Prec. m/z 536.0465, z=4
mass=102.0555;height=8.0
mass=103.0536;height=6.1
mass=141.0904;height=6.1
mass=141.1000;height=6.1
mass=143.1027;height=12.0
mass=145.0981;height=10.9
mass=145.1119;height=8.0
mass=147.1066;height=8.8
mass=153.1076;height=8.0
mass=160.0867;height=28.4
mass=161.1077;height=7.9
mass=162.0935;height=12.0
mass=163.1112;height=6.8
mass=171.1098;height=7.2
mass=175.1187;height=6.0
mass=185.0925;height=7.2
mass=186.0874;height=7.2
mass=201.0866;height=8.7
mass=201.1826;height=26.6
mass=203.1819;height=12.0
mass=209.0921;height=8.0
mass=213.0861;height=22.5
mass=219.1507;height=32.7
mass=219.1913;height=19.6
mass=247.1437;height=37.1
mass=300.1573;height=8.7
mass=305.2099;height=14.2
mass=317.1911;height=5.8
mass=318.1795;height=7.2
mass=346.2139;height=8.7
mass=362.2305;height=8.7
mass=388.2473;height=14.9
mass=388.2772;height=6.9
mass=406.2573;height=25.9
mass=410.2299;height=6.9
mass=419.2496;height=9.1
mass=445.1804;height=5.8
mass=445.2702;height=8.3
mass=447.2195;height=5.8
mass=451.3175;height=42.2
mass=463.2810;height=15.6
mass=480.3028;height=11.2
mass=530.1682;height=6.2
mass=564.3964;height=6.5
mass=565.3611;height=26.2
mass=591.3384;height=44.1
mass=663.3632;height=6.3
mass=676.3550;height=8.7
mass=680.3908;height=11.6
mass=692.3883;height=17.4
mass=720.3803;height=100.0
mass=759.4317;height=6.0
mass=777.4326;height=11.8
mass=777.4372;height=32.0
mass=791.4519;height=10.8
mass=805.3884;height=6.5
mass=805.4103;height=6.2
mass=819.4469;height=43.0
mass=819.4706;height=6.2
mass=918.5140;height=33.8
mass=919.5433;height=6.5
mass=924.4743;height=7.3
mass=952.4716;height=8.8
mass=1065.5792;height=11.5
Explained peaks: 102.0555 [Imm-E], 185.0925 [internal PD-CO], 186.0874 [internal GQ], 201.0866 [internal AE], 213.0861 [internal PD], 219.1507 [internal VF-CO], 247.1437 [internal VF], 305.2099 [whole tag], 318.1795 [internal FVA], 346.2139 [internal VVF], 406.2573 [b1], 445.2702 [b2-H2O], 447.2195 [internal FVAE], 451.3175 [y1], 463.2810 [b2], 565.3611 [y2], 591.3384 [b3], 663.3632 [y3-NH3], 680.3908 [y3], 692.3883 [a4], 720.3803 [b4], 759.4317 [y4-H2O], 777.4372 [y4], 791.4519 [a5], 819.4469 [b5], 918.5140 [b6], 1065.5792 [b7]
Possible sequences:
#1 [iTRAQ8plex]-TGQEVVFVAEPDNK[iTRAQ8plex] [0.99]
Formula: C81[13C]14H153N23[15N]2O30
Error: -2.6 ppm
Cleavages seen: 11 of 13
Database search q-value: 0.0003
Protein match: Dolichyl-diphosphooligosaccharide--protein glycosyltransferase subunit 2 (Rpn2, Q9DBG6)
Taxon: Mus musculus
Order not shown by the fragments: V8-E10

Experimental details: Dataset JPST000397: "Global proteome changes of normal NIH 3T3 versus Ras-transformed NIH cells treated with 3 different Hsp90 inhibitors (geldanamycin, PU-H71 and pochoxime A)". Sample source (organism): Mus musculus. The sample: material: cultured fibroblast cells; time: 24 h treatment; medium: DMEM with 10% fetal bovine serum; mixed in run: normal NIH-3T3 and Ras-transformed NIH-3T3 cells treated with vehicle (DMSO), geldanamycin, PU-H71 or pochoxime A. The protease used was trypsin. Measurements were performed with TripleTOF 5600 as the instrument.